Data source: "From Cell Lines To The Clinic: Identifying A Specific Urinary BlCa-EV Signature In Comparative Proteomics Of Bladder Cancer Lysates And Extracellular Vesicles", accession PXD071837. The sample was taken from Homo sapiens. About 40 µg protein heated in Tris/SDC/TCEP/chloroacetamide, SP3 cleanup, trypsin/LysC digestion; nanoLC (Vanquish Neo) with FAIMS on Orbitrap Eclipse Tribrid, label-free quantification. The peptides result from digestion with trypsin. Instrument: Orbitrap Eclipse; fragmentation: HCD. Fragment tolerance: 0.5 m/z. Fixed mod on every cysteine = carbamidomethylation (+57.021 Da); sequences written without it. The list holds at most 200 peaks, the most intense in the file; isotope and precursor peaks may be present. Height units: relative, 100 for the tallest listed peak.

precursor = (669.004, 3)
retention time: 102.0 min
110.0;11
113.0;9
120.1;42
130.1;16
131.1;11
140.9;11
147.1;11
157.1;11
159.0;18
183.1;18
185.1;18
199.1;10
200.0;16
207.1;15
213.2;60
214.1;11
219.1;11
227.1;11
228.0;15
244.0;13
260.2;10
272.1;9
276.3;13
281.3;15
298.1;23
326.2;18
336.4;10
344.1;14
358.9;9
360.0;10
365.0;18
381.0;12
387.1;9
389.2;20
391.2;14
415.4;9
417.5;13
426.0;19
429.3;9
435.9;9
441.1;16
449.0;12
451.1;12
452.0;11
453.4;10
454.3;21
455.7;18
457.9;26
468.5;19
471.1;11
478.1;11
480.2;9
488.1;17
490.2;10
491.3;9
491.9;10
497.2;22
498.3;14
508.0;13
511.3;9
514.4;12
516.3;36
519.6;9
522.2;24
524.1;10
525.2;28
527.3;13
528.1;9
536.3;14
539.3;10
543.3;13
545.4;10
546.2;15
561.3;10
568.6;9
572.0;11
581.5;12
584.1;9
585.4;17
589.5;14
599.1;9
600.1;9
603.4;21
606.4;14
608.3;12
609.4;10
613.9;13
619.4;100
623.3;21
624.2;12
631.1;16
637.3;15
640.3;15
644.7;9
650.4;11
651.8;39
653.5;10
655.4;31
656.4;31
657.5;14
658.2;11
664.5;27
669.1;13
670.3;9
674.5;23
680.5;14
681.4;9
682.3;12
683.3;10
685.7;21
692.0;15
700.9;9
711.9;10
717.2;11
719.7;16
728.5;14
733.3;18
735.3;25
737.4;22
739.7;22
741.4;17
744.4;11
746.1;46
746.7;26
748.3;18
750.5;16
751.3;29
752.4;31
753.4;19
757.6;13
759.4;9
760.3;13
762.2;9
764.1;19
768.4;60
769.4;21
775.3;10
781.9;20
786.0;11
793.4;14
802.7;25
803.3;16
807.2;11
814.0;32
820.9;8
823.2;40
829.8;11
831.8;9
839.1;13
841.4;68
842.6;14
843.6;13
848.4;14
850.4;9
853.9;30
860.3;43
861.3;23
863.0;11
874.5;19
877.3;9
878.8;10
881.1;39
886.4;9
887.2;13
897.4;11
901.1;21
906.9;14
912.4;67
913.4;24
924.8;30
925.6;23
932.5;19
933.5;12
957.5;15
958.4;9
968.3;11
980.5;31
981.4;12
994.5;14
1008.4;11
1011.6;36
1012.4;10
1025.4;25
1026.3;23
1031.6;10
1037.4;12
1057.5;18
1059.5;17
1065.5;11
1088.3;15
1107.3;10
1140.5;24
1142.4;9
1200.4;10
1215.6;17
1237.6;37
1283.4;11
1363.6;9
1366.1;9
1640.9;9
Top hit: DKPLSGGLPDICESFLEK
Certainty: 0.99
Mods: only the fixed ones; Chemical formula: C88H141N21O30S; Calculated mass: 2003.9874 Da; Cleavages seen: 12 of 17; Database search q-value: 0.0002; Species: Homo sapiens; Observed mass: 2003.990 Da; Residues the ladder does not order: D1-L4, S5-G7
Fragment assignments: 120.1: F immonium, 147.1: y1, 227.1: b2-NH3, 276.3: y2, 389.2: y3, 454.3: b4, 536.3: y4, 619.4: y10^2, 623.3: y5, 655.4: b7, 692.0: b13^2, 750.5: b8-H2O, 752.4: y6, 753.4: y6 M+1, 768.4: b8, 769.4: b8 M+1, 912.4: y7, 913.4: y7 M+1, 980.5: b10, 981.4: b10 M+1, 1140.5: y9, 1237.6: y10